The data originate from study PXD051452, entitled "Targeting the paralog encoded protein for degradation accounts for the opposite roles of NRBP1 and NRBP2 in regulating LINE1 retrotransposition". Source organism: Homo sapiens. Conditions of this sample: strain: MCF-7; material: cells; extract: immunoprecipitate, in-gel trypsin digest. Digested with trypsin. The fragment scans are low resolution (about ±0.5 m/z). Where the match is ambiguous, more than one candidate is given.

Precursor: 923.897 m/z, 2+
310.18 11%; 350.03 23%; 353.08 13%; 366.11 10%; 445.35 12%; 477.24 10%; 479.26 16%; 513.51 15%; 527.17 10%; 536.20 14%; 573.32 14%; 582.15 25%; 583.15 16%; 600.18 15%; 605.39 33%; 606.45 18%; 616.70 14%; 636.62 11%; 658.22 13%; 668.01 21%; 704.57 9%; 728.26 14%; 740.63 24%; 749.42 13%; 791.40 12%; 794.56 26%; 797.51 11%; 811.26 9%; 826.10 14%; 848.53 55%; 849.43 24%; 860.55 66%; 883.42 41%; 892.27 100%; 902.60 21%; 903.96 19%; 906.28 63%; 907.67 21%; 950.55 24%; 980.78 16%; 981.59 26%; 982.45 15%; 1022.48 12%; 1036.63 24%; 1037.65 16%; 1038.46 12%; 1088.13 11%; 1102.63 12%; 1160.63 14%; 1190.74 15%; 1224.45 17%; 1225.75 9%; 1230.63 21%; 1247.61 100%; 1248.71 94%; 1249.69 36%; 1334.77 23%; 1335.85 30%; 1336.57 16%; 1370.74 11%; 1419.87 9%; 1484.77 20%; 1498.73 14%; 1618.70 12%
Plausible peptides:
1. M(ox)SDYSPNSTGSVQNTSR: 99%
Modifications: oxidation on M1; Molecular formula: C72H115N23O32S; Theoretical neutral mass: 1845.7799 Da; Intensity explained: 36%; Backbone bonds with an ion: 10 of 16; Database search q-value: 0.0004; Protein match: 3'-5' RNA nuclease TATDN2 (TATDN2, Q93075); Location: 416-432; Species: Homo sapiens; Order not fixed by the main ion series: M1-D3, P6-N7, S8-T9, T15-R17
Interpreted peaks: 1247.61 (y12+), 1248.71 (y12+ 13C), 848.53 (y8+), 605.39 (y5+), 849.43 (y8+ 13C), 1036.63 (y10+), 1334.77 (y13+), 668.01 (y13++), 1230.63 (y12-NH3+), 1484.77 (b14+), 606.45 (y5+ 13C), 1037.65 (y10+ 13C), 600.18 (b5+), 749.42 (y14++), 791.40 (y7+), 1370.74 (b13+), 477.24 (y4+), 811.26 (b7+), 704.57 (y6+)